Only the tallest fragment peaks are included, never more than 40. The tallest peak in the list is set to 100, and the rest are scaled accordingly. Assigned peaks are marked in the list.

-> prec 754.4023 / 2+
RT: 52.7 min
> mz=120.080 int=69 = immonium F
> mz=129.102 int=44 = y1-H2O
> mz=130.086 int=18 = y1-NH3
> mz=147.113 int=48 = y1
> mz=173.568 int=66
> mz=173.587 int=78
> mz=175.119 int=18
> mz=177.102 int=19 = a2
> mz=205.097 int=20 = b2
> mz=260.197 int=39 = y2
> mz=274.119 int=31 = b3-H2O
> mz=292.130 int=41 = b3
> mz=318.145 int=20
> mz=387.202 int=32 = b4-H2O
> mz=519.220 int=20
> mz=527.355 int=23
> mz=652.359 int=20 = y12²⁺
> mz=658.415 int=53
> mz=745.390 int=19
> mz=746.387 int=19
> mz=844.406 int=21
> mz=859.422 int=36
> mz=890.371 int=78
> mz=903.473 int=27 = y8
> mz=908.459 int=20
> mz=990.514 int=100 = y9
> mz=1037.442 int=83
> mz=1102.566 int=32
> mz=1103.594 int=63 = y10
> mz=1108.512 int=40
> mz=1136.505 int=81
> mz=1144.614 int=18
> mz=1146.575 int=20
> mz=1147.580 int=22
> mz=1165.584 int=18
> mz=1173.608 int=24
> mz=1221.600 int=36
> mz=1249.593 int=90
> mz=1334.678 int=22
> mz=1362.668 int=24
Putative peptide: GFSLLSAEDKEALK 0.99
PTMs: none
Formula: C67H110N16O23
Theoretical neutral mass: 1506.7930 Da
Mass error: -1.9 ppm
Matched intensity: 37%
Protein match: Poly [ADP-ribose] polymerase 1 (Parp1, P11103)
Position in protein: 183-196
Organism: Mus musculus
Neutral mass: 1506.790 Da
Residues whose order the peaks leave open: G1-F2, A7-A12
Probably co-isolated: RTEMENEFVLIK (2+, m/z 754.89): b7 890.371, b8 1037.442, b9 1136.505, b10 1249.593, b11 1362.668

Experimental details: The biological source of the sample is Mus musculus. Digestion was done with trypsin. Acquisition details: instrument Orbitrap Fusion ETD, fragmentation HCD.